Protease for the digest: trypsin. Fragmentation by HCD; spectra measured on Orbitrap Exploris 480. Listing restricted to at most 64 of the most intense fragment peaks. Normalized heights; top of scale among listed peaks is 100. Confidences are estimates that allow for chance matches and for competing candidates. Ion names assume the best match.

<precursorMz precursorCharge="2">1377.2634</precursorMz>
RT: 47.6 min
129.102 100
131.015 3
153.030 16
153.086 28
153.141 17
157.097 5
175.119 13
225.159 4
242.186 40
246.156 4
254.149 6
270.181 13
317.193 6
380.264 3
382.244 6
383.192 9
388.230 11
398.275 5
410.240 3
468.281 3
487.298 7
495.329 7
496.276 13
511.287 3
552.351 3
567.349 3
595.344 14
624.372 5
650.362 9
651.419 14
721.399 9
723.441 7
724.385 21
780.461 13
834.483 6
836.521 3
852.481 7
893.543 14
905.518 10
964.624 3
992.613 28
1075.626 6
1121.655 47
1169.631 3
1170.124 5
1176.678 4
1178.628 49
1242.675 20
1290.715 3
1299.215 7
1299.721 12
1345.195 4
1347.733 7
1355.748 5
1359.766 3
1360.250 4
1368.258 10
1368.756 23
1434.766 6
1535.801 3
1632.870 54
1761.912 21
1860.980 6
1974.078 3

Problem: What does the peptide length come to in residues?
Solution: Number of residues: 28.

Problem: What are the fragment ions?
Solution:
  175.119 y1 +R
  246.156 y2 +A
  317.193 y3 +A
  388.230 y4 +A
  487.298 y5 +V
  650.362 y6 +Y
  721.399 y7 +A
  834.483 y8 +L
  905.518 y9 +A
  1075.626 y11 +GI
  1176.678 y12 +T
  1290.715 y13 +N
  1347.733 y14 +G
  1434.766 y15 +S
  1632.870 y17 +PT
  1761.912 y18 +E
  1860.980 y19 +V
  1974.078 y20 +L
  1178.628 y24++
  1242.675 y25++ +K
  1299.215 y26++ +L
  157.097 b2 +GV
  270.181 b3 +L
  398.275 b4 +K
  495.329 b5 +P
  552.351 b6 +G
  651.419 b7 +V
  780.461 b8 +E
  893.543 b9 +L
  992.613 b10 +V
  1121.655 b11 +E
  1169.631 y24-H2O++
  1170.124 y24-NH3++
  380.264 b4-H2O
  129.102 a2
  242.186 a3
  964.624 a10
  1368.258 prec-H2O++
  1368.756 prec-NH3++
  254.149 int PGV
  382.244 int KPGV
  383.192 int PGVE
  496.276 int PGVEL
  595.344 int PGVELV
  1299.721 y26++ iso1

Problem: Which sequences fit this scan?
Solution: GVLKPGVELVEPTSGNTGIALAYVAAAR (prob. 0.99)